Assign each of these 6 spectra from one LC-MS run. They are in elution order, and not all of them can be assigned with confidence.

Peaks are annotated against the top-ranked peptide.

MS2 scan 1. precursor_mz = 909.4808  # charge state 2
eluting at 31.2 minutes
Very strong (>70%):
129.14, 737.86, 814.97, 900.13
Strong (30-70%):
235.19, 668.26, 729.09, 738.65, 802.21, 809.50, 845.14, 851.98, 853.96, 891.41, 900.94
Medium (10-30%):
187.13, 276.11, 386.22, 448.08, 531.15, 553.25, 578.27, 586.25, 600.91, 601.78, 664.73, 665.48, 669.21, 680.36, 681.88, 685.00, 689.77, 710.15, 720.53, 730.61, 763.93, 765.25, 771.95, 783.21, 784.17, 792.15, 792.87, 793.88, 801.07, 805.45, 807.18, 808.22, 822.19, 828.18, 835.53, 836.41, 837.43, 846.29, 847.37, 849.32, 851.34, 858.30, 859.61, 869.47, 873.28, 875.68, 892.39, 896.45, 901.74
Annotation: {"531.15": "y4", "668.26": "y5", "783.21": "y6", "896.45": "y7", "737.86": "y12^2", "802.21": "y13^2", "129.14": "y1-18", "386.22": "y3-17", "187.13": "a2", "900.13": "precursor-18^2", "669.21": "y5 isotope", "784.17": "y6 isotope"}
Matches:
* DVKPHNVMIDHQQKK at M+1 (prob. 0.99)
Bonds covered: 6 of 14
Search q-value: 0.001

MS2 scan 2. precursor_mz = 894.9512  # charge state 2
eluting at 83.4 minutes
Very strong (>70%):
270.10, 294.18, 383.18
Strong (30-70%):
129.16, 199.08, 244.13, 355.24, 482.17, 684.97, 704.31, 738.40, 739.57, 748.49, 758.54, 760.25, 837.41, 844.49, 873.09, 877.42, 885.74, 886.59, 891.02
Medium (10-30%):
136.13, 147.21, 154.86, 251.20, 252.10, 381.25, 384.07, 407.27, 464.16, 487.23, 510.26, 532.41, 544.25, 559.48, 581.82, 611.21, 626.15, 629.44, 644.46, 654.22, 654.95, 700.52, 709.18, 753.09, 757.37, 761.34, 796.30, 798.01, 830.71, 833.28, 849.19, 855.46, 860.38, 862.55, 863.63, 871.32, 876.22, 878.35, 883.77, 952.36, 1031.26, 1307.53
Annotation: {"147.21": "y1", "294.18": "y2", "510.26": "y4", "738.40": "y6", "837.41": "y7", "1307.53": "y10", "654.22": "y10^2", "704.31": "y11^2", "760.25": "y12^2", "844.49": "y14^2", "199.08": "b2", "270.10": "b3", "383.18": "b4", "482.17": "b5", "629.44": "b6", "758.54": "b7", "952.36": "b8", "748.49": "b13^2", "129.16": "y1-18", "252.10": "b3-18", "355.24": "a4", "885.74": "precursor-18^2", "384.07": "b4 isotope"}
Matches:
* TPALVFEH[Carbamidomethyl]VNNTDFK (prob. 0.90)
Error: +2.0 ppm
Bonds covered: 12 of 14
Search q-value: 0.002

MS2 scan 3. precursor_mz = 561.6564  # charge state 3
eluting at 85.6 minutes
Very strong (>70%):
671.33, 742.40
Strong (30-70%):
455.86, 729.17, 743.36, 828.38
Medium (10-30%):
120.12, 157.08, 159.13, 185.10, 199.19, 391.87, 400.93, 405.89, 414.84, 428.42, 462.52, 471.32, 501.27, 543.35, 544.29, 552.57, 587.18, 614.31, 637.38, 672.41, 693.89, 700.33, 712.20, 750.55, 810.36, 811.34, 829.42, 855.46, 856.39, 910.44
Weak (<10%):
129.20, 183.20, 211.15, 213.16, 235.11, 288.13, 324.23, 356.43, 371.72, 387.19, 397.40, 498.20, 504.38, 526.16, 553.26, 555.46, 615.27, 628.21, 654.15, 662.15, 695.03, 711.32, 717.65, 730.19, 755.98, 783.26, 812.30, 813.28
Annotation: none
Matches: unknown

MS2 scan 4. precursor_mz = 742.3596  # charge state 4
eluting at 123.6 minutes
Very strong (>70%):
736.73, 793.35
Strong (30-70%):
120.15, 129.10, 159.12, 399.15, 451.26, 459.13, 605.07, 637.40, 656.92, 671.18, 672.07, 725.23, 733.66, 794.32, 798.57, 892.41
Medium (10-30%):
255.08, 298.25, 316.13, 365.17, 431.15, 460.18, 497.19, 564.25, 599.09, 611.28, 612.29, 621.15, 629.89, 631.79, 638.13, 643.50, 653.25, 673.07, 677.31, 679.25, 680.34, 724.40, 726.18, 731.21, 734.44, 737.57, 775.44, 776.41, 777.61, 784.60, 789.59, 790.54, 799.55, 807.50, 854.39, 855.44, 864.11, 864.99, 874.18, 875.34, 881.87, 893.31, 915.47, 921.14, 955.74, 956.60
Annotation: {"451.26": "y3", "564.25": "y4", "679.25": "y5", "793.35": "y6", "892.41": "y7", "365.17": "b3", "733.66": "b14^2", "864.11": "b16^2", "921.14": "b17^2", "775.44": "y6-18", "776.41": "y6-17", "120.15": "imm(F)", "794.32": "y6 isotope", "893.31": "y7 isotope"}
Matches:
* QVHPDTGISSK[Carbamidomethyl]AMGIM[Oxidation]NSFVNDIFER (prob. 0.45)
* QVHPDTGISSKAM[Carbamidomethyl]GIM[Oxidation]NSFVNDIFER (prob. 0.15)
Too few site-determining ions to place the modification firmly.

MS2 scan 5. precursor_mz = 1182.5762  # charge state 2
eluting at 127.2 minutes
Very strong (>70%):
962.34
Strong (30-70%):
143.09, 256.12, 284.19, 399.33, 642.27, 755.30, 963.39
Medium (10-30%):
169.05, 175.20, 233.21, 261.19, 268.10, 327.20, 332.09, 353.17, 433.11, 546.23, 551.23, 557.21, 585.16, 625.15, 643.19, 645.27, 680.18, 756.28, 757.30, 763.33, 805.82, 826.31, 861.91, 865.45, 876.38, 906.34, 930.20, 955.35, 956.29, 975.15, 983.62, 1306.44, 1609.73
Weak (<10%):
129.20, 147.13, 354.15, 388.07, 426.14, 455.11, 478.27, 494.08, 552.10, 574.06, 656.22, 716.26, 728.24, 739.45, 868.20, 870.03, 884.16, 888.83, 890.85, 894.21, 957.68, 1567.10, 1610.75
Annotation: {"388.07": "y3", "551.23": "y4", "680.18": "y5", "865.45": "y7", "962.34": "y8", "1609.73": "y13", "805.82": "y13^2", "861.91": "y14^2", "890.85": "y15^2", "983.62": "y16^2", "284.19": "b2", "585.16": "b4", "642.27": "b5", "755.30": "b6", "826.31": "b7", "955.35": "b8", "143.09": "a1", "256.12": "a2", "557.21": "a4", "552.10": "y4 isotope", "643.19": "b5 isotope", "756.28": "b6 isotope", "956.29": "b8 isotope", "963.39": "y8 isotope", "1610.75": "y13 isotope"}
Matches:
* [Carbamidomethyl]-LIDWGLAEFYHPGQEYNVR (prob. 0.75)

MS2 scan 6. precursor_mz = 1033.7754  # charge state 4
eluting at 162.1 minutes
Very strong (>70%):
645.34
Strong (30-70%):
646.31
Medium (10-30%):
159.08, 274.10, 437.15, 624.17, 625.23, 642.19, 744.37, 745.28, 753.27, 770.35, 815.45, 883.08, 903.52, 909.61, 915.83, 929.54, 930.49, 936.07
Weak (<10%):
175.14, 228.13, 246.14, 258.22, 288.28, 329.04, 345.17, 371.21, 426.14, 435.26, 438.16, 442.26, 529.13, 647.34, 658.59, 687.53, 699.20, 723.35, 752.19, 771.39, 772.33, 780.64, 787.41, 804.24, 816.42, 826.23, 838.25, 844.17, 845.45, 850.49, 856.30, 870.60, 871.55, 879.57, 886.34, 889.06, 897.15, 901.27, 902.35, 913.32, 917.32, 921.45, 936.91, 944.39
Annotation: {"175.14": "y1", "288.28": "y2", "435.26": "y3", "645.34": "y5", "744.37": "y6", "815.45": "y7", "929.54": "y8", "921.45": "y17^2", "345.17": "b3", "442.26": "b4", "529.13": "b5", "642.19": "b6", "770.35": "b7", "917.32": "b8", "723.35": "b13^2", "624.17": "b6-18", "753.27": "b7-17", "159.08": "imm(W)", "646.31": "y5 isotope", "745.28": "y6 isotope", "816.42": "y7 isotope", "930.49": "y8 isotope"}
Matches:
* DDNPSLQFEAAWALTNIASGTSAQTQAVVQSNAVPLFLR at M+1 (prob. 0.85)
Bonds covered: 15 of 38
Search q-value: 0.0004

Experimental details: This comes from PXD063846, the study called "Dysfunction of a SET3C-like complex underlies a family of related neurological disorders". Material from Mus musculus was analysed. Conditions of this sample: material: cells; treatment: bait: wild-type EGFP-ANKRD11. Enzymatic digestion was performed using trypsin. Fragmentation was done with HCD. Expect fragment mass errors of up to 0.5 m/z.